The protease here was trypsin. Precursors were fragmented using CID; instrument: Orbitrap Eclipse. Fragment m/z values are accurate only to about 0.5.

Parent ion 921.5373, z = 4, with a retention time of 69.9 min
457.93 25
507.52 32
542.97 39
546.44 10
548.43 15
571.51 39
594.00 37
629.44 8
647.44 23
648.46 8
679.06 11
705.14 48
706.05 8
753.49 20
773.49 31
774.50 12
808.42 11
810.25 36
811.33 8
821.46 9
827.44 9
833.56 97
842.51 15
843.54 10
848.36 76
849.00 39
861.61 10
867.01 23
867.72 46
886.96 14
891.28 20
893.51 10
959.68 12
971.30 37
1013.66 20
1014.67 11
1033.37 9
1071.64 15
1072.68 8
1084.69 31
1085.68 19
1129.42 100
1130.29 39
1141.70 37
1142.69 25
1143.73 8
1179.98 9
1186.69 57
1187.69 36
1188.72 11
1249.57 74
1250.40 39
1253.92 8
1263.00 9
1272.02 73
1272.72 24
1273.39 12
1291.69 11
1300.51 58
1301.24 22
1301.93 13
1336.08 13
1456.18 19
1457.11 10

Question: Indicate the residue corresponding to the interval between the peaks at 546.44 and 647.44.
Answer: It works out to 101.00, which fits threonine (T) (residue mass 101.05).

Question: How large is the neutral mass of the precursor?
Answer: 3682.120 Da; that is (m/z − 1.00728) times 4.

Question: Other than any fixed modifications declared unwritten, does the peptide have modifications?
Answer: Yes. To be listed: a TMTpro tag on the N-terminus, a TMTpro tag on K20 and a TMTpro tag on K28.

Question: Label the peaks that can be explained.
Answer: 546.44: b(3), 548.43: y(2), 594.00: y(8)^2, 629.44: b(4)-18, 647.44: b(4), 648.46: b(4) isotope, 753.49: b(14)-18^2 or y(15)^3, 773.49: y(4), 774.50: y(4) isotope, 810.25: b(15)-18^2 or y(9)^2, 848.36: y(18)^3, 959.68: y(12)^2, 1013.66: b(8), 1014.67: b(8) isotope, 1033.37: b(19)^2, 1071.64: y(7)-18 or y(14)-18^2, 1084.69: b(9), 1085.68: b(9) isotope, 1129.42: y(15)^2, 1141.70: b(10), 1142.69: b(10) isotope, 1179.98: y(16)^2, 1186.69: y(8), 1187.69: y(8) isotope, 1249.57: b(20)^2, 1272.02: y(18)^2, 1300.51: y(19)^2, 1336.08: y(20)^2, 1456.18: b(24)^2

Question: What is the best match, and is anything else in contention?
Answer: (tmtpro)-AGITPVAVAGPSTPLEADLK(tmtpro)PSQTPQPK(tmtpro)
ID confidence: very high
Close rivals: -

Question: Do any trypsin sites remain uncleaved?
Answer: Zero.